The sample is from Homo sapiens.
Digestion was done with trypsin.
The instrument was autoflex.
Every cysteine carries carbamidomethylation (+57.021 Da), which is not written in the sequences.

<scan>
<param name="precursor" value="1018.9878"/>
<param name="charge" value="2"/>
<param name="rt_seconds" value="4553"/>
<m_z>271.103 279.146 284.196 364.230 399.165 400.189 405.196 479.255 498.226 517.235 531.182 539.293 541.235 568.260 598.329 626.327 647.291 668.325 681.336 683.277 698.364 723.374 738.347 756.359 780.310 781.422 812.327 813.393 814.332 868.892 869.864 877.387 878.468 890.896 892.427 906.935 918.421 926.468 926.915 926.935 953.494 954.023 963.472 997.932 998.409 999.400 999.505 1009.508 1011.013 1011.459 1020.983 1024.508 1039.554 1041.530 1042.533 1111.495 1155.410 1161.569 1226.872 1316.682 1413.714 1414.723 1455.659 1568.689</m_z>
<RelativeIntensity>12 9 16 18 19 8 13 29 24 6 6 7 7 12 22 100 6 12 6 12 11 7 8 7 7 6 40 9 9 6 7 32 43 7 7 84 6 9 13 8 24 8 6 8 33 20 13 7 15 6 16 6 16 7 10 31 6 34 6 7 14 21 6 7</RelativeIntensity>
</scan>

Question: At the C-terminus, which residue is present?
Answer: The residue is lysine (K).

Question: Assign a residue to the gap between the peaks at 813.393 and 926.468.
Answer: The gap equals 113.075 and corresponds to leucine or isoleucine (L/I), which has a residue mass of 113.084.

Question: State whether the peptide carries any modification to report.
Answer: The answer is no.

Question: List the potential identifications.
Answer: AIVWNNDLLWEDYEEK
Assignment confidence: confident
Also possible: none close

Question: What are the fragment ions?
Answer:
405.196 y3
568.260 y4
683.277 y5
812.327 y6
998.409 y7
1111.495 y8
877.387 y13++
926.915 y14++
284.196 b3
698.364 b6
813.393 b7
926.468 b8
1039.554 b9
918.421 y14-NH3++
681.336 b6-NH3

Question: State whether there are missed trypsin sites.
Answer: Missed sites: 0.

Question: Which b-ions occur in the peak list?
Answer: b3, b6, b7, b8 and b9.

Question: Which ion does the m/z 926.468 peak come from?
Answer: The peak at m/z 926.468 is b8: the first 8 residues (AIVWNNDL), charge 1+.

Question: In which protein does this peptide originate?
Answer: Bridging integrator 2 (BIN2, Q9UBW5), residues 101 to 116.